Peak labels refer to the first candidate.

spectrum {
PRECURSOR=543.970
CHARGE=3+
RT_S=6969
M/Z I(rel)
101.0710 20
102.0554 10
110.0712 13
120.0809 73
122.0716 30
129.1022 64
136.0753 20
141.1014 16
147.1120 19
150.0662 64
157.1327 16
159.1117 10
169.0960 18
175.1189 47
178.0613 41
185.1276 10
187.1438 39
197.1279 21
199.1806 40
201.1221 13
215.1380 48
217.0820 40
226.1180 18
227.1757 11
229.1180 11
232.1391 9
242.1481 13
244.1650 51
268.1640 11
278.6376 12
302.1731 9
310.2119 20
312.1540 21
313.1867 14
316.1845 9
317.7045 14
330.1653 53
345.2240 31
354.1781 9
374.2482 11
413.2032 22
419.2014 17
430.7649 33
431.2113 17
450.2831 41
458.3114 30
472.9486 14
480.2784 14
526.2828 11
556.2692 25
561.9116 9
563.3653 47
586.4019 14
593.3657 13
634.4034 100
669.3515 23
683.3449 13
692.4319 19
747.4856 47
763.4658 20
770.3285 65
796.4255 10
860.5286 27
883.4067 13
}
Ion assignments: 175.1189 = y1 +R, 450.2831 = y3 +FK, 563.3653 = y4 +I, 634.4034 = y5 +A, 317.7045 = y5^2+, 747.4856 = y6 +L, 374.2482 = y6^2+, 770.3285 = b7, 883.4067 = b8 +I, 313.1867 = int(PSK), 556.2692 = int(PSKQD), 669.3515 = int(PSKQDI), 101.0710 = Imm-Q, 120.0809 = Imm-F
Peptide: [+42.0106]-GDPSKQDILAIFKR
Confidence: 90%
PTMs: acetylation on the N-terminus; Molecular formula: C73H120N20O22; Monoisotopic mass: 1628.8886 Da; Backbone bonds with an ion: 6 of 13; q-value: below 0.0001; From protein: ADP-ribosylation factor GTPase-activating protein 3 (Arfgap3, Q9D8S3); Location: 2-15; Residues the ladder does not order: G1-D7, F12-K13

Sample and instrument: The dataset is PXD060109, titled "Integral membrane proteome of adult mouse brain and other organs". Source organism: Mus musculus. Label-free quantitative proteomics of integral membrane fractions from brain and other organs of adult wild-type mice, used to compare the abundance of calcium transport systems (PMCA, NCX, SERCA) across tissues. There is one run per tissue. Sample conditions: genotype: wild type; material: spleen; extract: integral membrane fraction (carbonate-extracted); time: adult. Proteins were subjected to digestion with trypsin.